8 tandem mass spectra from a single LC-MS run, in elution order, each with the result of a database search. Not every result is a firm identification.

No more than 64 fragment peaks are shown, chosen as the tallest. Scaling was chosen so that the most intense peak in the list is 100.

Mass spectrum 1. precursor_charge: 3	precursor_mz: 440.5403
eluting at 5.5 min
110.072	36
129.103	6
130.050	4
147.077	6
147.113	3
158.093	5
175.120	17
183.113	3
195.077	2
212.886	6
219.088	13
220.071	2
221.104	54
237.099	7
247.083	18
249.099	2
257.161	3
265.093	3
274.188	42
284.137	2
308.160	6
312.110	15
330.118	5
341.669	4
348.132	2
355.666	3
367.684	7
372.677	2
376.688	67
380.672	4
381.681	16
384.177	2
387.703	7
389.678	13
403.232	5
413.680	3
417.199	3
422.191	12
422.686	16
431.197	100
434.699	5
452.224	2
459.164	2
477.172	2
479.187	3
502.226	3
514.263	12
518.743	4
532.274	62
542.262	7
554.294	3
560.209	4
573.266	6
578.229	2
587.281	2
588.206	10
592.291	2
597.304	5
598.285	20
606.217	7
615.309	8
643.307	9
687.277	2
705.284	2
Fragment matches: 147.077 [y1] | 284.137 [y2] | 452.224 [y4] | 502.226 [b4] | 573.266 [b5] | 355.666 [b6^2] | 384.177 [b7^2] | 434.699 [b8^2] | 518.743 [b10^2] | 587.281 [b11^2] | 130.050 [y1-17] | 592.291 [y6-18] | 110.072 [imm. H]
Call: SREEAHGTPAHQ
Match probability: 65%
Lower-ranked matches: another sequence or form (35%)

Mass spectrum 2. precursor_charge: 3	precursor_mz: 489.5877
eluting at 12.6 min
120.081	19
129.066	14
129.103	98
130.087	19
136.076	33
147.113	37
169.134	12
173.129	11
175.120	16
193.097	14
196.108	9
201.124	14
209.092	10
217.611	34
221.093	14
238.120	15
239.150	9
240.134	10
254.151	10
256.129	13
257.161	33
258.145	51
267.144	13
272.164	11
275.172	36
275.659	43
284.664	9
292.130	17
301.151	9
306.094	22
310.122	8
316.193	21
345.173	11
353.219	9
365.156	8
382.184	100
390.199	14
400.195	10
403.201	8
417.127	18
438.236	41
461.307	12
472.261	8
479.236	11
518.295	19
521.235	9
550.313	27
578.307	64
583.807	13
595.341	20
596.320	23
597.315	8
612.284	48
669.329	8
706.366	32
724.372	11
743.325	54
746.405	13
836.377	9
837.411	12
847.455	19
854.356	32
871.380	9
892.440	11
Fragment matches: 147.113 [y1] | 275.172 [y2] | 390.199 [y3] | 518.295 [y4] | 316.193 [y5^2] | 746.405 [y6] | 847.455 [y7] | 583.807 [y10^2] | 301.151 [b2] | 521.235 [b4] | 836.377 [b7] | 129.103 [y1-18] | 130.087 [y1-17] | 257.161 [y2-18] | 258.145 [y2-17] | 136.076 [imm. Y]
Call: DK[Carbamidomethyl]GYVTDIKDQK
Match probability: 35%
Lower-ranked matches: D[Carbamidomethyl]KGYVTDIKDQK (30%); [Carbamidomethyl]-DKGYVTDIKDQK (10%); another sequence or form (25%)
Positional isomers that this scan does not fully resolve.

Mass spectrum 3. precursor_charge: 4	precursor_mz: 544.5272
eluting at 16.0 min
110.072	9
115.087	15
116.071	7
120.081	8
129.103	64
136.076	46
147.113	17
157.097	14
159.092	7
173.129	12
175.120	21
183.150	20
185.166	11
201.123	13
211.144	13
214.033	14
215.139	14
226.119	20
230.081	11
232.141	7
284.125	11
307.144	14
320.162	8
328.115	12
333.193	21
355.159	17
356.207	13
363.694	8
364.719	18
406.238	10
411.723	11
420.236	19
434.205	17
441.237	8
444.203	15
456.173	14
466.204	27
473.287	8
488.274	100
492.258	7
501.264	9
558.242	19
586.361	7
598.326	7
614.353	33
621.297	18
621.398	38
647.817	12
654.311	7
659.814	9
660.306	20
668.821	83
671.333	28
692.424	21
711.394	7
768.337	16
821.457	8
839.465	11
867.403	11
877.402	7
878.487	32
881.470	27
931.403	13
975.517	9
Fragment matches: 147.113 [y1] | 307.144 [y2] | 444.203 [y3] | 558.242 [y4] | 671.333 [y5] | 881.470 [y7] | 441.237 [y7^2] | 668.821 [y11^2] | 129.103 [b2^2] | 501.264 [b4] | 614.353 [b5] | 356.207 [b6^2] | 839.465 [b7] | 420.236 [b7^2] | 647.817 [b11^2] | 654.311 [y5-17] | 659.814 [y11-18^2] | 660.306 [y11-17^2] | 821.457 [b7-18] | 411.723 [b7-17^2] | 586.361 [a5] | 328.115 [PN[Deamidated]D internal] | 456.173 [QPN[Deamidated]D internal] | 110.072 [imm. H]
Call: KKEDLPQPN[Deamidated]DQPIINHC[Carbamidomethyl]K
Match probability: 75%
Lower-ranked matches: KKEDLPQPNDQ[Deamidated]PIINHC[Carbamidomethyl]K (20%)
Positional isomers that this scan does not fully resolve.
Protein match: Integrin beta (itgb1b, Q3YAA0)

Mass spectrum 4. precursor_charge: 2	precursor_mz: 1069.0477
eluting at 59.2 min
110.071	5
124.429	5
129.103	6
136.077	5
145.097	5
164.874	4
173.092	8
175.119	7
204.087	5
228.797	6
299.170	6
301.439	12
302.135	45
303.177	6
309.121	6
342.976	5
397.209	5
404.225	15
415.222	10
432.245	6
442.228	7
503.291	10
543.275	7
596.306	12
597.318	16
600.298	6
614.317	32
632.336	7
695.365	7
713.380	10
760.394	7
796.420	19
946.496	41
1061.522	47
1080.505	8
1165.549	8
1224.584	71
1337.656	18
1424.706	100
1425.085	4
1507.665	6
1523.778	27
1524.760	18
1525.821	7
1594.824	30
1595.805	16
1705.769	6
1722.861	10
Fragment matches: 175.119 [y1] | 303.177 [y2] | 404.225 [y3] | 503.291 [y4] | 632.336 [y5] | 760.394 [y6] | 946.496 [y8] | 1061.522 [y9] | 1224.584 [y10] | 1337.656 [y11] | 1424.706 [y12] | 1523.778 [y13] | 1594.824 [y14] | 1722.861 [y15] | 173.092 [b2] | 302.135 [b3] | 415.222 [b4] | 543.275 [b5] | 614.317 [b6] | 713.380 [b7] | 397.209 [b4-18] | 596.306 [b6-18] | 695.365 [b7-18] | 145.097 [a2] | 299.170 [QAV internal] | 442.228 [AEIQ internal] | 136.077 [imm. Y]
Call: TAEIQAVSLYN[Deamidated]SVQEVTQR
Match probability: 98%
Backbone bonds with an ion: 16 of 18 | Protein match: Alpha-mannosidase (man2b1, A0A8M2BH83)

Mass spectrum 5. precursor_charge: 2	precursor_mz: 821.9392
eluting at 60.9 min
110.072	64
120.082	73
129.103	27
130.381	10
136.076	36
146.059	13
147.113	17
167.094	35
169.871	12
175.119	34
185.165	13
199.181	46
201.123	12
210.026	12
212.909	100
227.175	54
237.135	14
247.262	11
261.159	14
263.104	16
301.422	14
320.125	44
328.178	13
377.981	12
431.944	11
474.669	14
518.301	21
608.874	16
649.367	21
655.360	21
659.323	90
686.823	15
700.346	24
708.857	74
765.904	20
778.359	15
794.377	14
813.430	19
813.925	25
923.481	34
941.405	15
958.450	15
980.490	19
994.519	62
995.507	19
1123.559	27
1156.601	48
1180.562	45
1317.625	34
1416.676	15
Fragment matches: 175.119 [y1] | 923.481 [y7] | 994.519 [y8] | 1123.559 [y9] | 1317.625 [y10] | 659.323 [y10^2] | 1416.676 [y11] | 708.857 [y11^2] | 227.175 [b2] | 649.367 [b5] | 518.301 [y4-18] | 700.346 [y11-17^2] | 199.181 [a2] | 813.430 [precursor-17^2] | 110.072 [imm. H] | 120.082 [imm. F] | 813.925 [precursor-17^2 isotope]
Call: IIVH[Carbamidomethyl]EAWNSFTIR
Match probability: 50%
Lower-ranked matches: IIVHE[Carbamidomethyl]AWNSFTIR (25%); another sequence or form (25%)
Positional isomers that this scan does not fully resolve.

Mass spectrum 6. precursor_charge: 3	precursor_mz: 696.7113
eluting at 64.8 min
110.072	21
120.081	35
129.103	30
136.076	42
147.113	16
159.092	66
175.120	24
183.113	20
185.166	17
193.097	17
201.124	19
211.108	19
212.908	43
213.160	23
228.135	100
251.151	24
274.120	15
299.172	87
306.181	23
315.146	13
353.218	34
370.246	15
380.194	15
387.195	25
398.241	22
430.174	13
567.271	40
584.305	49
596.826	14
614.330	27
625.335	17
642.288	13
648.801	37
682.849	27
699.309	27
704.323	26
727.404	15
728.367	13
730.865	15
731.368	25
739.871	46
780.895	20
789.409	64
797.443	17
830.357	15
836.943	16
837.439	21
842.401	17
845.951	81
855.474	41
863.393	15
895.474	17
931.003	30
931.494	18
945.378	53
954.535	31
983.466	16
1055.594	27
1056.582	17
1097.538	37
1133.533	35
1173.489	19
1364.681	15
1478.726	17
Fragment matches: 175.120 [y1] | 387.195 [y3] | 614.330 [y5] | 727.404 [y6] | 855.474 [y7] | 954.535 [y8] | 1055.594 [y9] | 596.826 [y10^2] | 625.335 [y11^2] | 1364.681 [y12] | 682.849 [y12^2] | 1478.726 [y13] | 739.871 [y13^2] | 789.409 [y14^2] | 845.951 [y15^2] | 895.474 [y16^2] | 931.003 [y17^2] | 228.135 [b2] | 299.172 [b3] | 398.241 [b4] | 730.865 [y13-18^2] | 731.368 [y13-17^2] | 780.895 [y14-17^2] | 836.943 [y15-18^2] | 837.439 [y15-17^2] | 211.108 [b2-17] | 370.246 [a4] | 183.113 [TV-18 internal] | 185.166 [VI-28 internal] | 201.124 [TV internal] | 213.160 [VI internal] | 110.072 [imm. H]
Call: LNAVIVNN[Deamidated]GHTVQINLPDR
Match probability: 98%
Backbone bonds with an ion: 15 of 18 | Protein match: Carbonic anhydrase (ca4b, Q6DBS1)

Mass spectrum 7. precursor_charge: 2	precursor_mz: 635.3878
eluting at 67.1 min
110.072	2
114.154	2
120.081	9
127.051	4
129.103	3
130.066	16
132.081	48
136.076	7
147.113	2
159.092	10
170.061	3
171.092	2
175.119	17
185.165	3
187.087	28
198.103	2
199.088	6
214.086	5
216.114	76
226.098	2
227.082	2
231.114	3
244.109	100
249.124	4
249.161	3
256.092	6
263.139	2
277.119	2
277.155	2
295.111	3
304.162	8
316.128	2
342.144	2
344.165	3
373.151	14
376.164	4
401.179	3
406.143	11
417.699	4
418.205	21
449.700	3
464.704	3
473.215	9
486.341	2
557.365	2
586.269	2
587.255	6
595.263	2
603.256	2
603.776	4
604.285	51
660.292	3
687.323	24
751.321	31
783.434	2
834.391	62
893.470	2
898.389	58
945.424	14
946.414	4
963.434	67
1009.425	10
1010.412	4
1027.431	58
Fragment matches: none
Call: no peptide assigned

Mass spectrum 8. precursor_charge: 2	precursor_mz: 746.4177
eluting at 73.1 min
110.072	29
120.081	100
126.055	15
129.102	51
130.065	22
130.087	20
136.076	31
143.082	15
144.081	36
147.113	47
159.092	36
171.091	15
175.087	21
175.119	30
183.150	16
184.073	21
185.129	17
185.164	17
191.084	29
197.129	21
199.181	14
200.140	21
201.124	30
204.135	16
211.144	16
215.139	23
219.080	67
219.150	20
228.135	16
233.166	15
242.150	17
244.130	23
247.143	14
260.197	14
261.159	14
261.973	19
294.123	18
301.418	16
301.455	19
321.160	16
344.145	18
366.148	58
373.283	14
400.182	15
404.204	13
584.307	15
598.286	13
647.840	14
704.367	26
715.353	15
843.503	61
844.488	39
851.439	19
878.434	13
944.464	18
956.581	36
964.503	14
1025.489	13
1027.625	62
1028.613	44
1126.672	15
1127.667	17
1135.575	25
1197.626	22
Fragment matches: 147.113 [y1] | 260.197 [y2] | 373.283 [y3] | 843.503 [y8] | 956.581 [y9] | 1027.625 [y10] | 1126.672 [y11] | 219.080 [b2] | 366.148 [b3] | 129.102 [y1-18] | 130.087 [y1-17] | 191.084 [a2] | 242.150 [ALG internal] | 400.182 [LGND internal] | 120.081 [imm. F] | 1127.667 [y11 isotope]
Call: SMFVALGNDIALIK
Match probability: 99%
Backbone bonds with an ion: 8 of 13 | Protein match: Elastase 3 like isoform X1 (ela3l, A0A8M9QDY3)

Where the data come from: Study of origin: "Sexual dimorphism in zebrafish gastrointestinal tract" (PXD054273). Biological source: Danio rerio. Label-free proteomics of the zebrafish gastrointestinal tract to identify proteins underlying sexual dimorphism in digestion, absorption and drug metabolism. Sample details: material: gastrointestinal tract. Proteins were subjected to digestion with trypsin. The fragmentation method was HCD, and the measurements were made on Q Exactive HF.